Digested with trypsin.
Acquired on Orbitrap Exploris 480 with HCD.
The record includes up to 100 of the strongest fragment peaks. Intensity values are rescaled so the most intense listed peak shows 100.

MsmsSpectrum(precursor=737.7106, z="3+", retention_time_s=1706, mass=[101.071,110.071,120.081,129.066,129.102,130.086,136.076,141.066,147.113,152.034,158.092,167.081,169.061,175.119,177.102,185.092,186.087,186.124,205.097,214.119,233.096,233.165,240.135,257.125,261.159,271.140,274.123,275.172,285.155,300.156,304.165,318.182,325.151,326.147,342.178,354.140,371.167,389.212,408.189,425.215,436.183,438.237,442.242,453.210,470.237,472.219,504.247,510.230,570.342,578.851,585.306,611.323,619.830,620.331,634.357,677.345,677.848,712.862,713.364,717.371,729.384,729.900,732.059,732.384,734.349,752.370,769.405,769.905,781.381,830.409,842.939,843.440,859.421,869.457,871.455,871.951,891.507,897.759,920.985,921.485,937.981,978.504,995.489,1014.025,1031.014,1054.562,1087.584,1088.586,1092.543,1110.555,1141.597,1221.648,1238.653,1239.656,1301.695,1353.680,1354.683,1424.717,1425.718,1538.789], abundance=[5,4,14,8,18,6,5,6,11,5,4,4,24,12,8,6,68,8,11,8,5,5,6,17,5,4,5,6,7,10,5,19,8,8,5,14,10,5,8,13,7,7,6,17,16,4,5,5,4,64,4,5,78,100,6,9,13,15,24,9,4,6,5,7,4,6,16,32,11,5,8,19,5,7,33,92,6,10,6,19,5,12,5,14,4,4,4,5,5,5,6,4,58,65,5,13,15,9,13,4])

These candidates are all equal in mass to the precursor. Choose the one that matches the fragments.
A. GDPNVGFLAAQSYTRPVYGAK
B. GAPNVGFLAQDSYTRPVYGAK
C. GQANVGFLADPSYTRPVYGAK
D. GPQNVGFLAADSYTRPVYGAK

C fits best. In terms of matched b and y ions, the counts are 7 for A, 8 for B, 21 for C and 7 for D.

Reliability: 99%
Identified fragments: [(101.07, "immonium Q"), (120.08, "immonium F"), (129.10, "y1-H2O"), (130.09, "y1-NH3"), (136.08, "immonium Y"), (147.11, "y1"), (158.09, "a2"), (169.06, "b2-NH3"), (186.09, "b2"), (257.13, "b3"), (271.14, "NVG internal"), (275.17, "y3"), (285.16, "ANV internal"), (300.16, "LAD internal"), (304.17, "VGF internal"), (318.18, "GFL internal"), (342.18, "ANVG internal"), (354.14, "b4-NH3"), (371.17, "b4"), (438.24, "y4"), (442.24, "a5"), (453.21, "b5-NH3"), (470.24, "b5"), (510.23, "b6-NH3"), (611.32, "y11-NH3^2"), (619.83, "y11^2"), (620.33, "y11^2 iso1"), (634.36, "y6"), (677.35, "y12^2"), (677.85, "y12^2 iso1"), (712.86, "y13^2"), (713.36, "y13^2 iso1"), (769.41, "y14^2"), (842.94, "y15^2"), (871.46, "y16^2"), (891.51, "y8"), (920.99, "y17^2"), (1054.56, "y9"), (1141.60, "y10"), (1238.65, "y11"), (1239.66, "y11 iso1"), (1353.68, "y12"), (1354.68, "y12 iso1"), (1424.72, "y13"), (1425.72, "y13 iso1")]